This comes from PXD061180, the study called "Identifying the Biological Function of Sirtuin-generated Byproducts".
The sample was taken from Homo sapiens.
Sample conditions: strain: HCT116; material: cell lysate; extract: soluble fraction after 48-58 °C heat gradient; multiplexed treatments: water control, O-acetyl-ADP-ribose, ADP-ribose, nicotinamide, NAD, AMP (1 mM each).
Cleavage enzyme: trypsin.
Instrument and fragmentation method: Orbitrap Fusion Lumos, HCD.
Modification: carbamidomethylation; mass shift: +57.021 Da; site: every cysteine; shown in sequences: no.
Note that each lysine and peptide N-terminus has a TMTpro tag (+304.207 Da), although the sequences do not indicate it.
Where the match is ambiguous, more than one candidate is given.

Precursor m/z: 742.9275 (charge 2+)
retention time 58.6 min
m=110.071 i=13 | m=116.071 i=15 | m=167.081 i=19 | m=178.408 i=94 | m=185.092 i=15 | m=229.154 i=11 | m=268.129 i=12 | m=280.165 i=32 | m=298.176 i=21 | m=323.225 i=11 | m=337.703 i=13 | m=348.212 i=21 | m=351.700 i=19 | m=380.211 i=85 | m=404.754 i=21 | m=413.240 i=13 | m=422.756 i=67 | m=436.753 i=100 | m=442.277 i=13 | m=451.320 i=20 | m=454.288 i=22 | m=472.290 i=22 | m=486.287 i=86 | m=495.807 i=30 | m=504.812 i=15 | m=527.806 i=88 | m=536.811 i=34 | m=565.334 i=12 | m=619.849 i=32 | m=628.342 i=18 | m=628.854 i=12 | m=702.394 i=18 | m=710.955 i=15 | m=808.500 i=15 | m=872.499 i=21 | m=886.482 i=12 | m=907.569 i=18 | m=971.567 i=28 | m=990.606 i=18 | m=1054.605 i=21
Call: M[Oxidation]LHGLVTPSLP
Reliability: 99%
Elemental formula: C61[13C]7H114N14[15N]2O18S
Calculated mass: 1483.8393 Da
Intensity explained: 51%
Protein: Enhancer of mRNA-decapping protein 4 (EDC4, Q6P2E9)
Neutral mass: 1483.840 Da
Peak identities: y1 +P = 116.07; y2 +L = 229.15; y4 +PS = 413.24; b2 +M[Oxidation]L = 565.33; b3 +H = 702.39; b5 +GL = 872.50; b5++ = 436.75; b6 +V = 971.57; b6++ = 486.29; b7++ +T = 536.81; b9++ +PS = 628.85; y3-H2O = 298.18; b5-CH4SO = 808.50; b6-CH4SO = 907.57; b7-H2O = 1054.61; b7-H2O++ = 527.81; b9-H2O++ = 619.85; PS-H2O internal = 167.08; PS internal = 185.09; immonium H = 110.07